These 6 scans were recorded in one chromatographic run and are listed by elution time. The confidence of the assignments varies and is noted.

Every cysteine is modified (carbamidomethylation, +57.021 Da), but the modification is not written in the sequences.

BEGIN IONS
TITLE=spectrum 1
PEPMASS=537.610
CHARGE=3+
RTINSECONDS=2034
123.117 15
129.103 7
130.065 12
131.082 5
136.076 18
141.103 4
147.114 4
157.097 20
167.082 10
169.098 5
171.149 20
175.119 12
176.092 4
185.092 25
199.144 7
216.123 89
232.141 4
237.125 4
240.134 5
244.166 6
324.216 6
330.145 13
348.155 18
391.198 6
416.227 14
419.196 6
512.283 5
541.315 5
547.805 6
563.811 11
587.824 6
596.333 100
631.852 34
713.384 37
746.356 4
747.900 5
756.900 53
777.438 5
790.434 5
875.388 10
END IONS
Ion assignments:
  175.119 y1
First choice: GHRQQARVGDHGHR
Chance of being right: 15%
Other candidates: SADAALKEEHVIDGR (5%); something unlisted (80%)

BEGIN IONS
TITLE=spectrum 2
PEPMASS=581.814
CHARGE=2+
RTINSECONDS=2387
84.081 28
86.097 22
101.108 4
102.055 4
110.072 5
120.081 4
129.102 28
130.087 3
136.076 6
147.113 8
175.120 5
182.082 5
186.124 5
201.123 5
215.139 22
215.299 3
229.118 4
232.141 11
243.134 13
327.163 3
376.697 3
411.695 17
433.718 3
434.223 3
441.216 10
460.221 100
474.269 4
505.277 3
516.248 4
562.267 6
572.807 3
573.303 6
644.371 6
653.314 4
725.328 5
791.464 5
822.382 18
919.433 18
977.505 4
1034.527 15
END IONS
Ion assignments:
  84.081 imm(K-NH3)
  86.097 imm(L/I)
  1034.527 y10
  232.141 y2
  644.371 y6
  573.303 parent-NH3++
  175.120 y1
  186.124 b2
  977.505 y9
  120.081 imm(F)
  102.055 imm(E)
  474.269 y4
  101.108 a1
  572.807 parent-H2O++
First choice: KGGEFGIIEGR
Chance of being right: 95%

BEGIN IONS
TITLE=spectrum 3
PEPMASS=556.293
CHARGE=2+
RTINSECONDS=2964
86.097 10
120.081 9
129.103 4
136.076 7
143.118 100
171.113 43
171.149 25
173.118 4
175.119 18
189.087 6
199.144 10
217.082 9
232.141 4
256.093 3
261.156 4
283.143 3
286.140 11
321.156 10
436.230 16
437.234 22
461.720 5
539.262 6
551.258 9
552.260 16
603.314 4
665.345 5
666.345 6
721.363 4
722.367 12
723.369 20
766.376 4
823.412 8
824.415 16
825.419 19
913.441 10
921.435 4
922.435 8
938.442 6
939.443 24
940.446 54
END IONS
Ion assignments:
  171.149 a2
  86.097 imm(L/I)
  913.441 y7
  199.144 b2
  120.081 imm(F)
  136.076 imm(Y)
  129.103 y1-H2O
  603.314 y5
  766.376 y6
  261.156 y2
First choice: VVFYNDLNK
Chance of being right: 80%
Other candidates: something unlisted (20%)

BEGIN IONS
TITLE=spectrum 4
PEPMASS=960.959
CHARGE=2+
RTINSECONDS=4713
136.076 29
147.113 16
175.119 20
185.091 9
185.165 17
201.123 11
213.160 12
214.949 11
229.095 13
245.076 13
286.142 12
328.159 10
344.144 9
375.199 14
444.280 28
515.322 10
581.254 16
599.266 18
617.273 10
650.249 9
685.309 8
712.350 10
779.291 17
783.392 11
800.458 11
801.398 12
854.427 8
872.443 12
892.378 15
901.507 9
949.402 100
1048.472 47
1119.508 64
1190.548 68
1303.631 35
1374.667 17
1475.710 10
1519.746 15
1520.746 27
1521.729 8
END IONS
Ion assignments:
  949.402 y8
  1190.548 y11
  1119.508 y10
  1048.472 y9
  1303.631 y12
  175.119 y1
  599.266 b6-H2O
  1374.667 y13
  779.291 y6
  892.378 y7
  375.199 y3
  245.076 b2
  801.398 b8
  872.443 b9
  201.123 int. VT
  783.392 b8-H2O
  617.273 b6
  1475.710 y14
  712.350 b7-H2O
  344.144 b3
  650.249 y5
  854.427 b9-H2O
First choice: EDVTTALAAVGIECDEAR picked at isotope +1
Chance of being right: 99%

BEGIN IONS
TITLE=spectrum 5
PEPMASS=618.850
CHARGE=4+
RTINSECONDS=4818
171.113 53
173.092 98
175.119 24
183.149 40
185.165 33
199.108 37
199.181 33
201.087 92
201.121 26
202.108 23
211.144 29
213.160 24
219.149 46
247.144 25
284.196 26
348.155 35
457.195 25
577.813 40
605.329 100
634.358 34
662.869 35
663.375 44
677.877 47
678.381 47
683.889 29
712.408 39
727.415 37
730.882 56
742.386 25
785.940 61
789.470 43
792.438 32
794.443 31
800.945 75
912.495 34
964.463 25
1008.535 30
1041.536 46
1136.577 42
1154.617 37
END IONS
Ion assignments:
  605.329 y5
  800.945 b15-NH3++
  171.113 a2
  1041.536 y9
  577.813 y10++
  199.108 b2
  1154.617 y10
  912.495 y8
  634.358 y11++
  683.889 y12++
  457.195 b4
  742.386 y6
First choice: TPEEIKPTPIVIIEGLHPFVDK
Chance of being right: 90%

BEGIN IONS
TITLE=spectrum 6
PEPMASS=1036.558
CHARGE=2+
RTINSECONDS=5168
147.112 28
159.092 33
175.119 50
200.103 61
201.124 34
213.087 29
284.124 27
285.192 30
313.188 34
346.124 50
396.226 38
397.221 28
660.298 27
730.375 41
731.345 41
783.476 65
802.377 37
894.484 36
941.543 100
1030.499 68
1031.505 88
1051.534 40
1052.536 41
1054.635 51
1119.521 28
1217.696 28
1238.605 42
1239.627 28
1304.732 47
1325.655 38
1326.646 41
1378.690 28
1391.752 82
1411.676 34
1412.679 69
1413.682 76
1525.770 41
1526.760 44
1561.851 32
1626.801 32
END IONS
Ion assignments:
  941.543 y9
  1391.752 y13
  783.476 y7
  1054.635 y10
  175.119 y1
  1304.732 y12
  894.484 y17++
  1561.851 y15
  1217.696 y11
  284.124 int. PEG
First choice: IGNPEGLSSYIGTPLGEIVR
Chance of being right: 90%

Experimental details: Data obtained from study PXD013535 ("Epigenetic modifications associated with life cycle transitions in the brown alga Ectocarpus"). The sample was taken from Ectocarpus siliculosus. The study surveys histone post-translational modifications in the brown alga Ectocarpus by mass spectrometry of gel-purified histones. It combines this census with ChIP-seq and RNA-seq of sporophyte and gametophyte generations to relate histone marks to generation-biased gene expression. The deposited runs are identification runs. The sample: strain: Ec32; material: histones from isolated nuclei; extract: acid-extracted histones, SDS-PAGE gel band, protease digest. Digested with trypsin. Data were collected with HCD fragmentation on Q Exactive HF-X.